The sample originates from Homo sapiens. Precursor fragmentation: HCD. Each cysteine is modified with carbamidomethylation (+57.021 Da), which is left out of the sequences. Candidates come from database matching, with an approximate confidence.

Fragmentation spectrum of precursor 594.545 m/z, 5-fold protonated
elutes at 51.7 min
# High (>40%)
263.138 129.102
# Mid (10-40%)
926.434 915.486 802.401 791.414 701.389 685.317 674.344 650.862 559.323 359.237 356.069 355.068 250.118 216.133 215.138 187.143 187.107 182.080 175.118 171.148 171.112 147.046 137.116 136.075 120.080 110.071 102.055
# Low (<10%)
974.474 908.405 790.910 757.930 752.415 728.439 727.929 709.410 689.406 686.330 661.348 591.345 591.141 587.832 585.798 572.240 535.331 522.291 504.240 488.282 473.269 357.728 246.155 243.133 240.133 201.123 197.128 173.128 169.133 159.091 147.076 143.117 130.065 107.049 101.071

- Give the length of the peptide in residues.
  26 residues.

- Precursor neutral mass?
  (m/z − 1.00728) × 5 = 2967.689 Da.

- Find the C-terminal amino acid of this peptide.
  Arginine, written R.

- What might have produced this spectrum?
  SKKELKELIQKELTIGSKLQDAEIAR
Confidence in the match: 0.99
Competing matches: none close

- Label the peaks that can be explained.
  y1 = 175.118, y2 = 246.155, y3 = 359.237, y4 = 488.282, y5 = 559.323, y6 = 674.344, y7 = 802.401, y8 = 915.486, y9 2+ = 522.291, y12 2+ = 650.862, y13 2+ = 701.389, y14 2+ = 757.930, y19 3+ = 709.410, y20 3+ = 752.415, b2 = 216.133, b4 = 473.269, b6 2+ = 357.728, b9 2+ = 535.331, b12 2+ = 727.929, prec-NH3 5+ = 591.141, imm. Q = 101.071, imm. E = 102.055, prec-NH3 5+ isotope = 591.345

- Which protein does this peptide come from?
  Protein S100-A6 (S100A6, P06703), residues 30 to 55.

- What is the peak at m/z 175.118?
  m/z 175.118 is labelled y1, which refers to the last residue (R), charge 1+.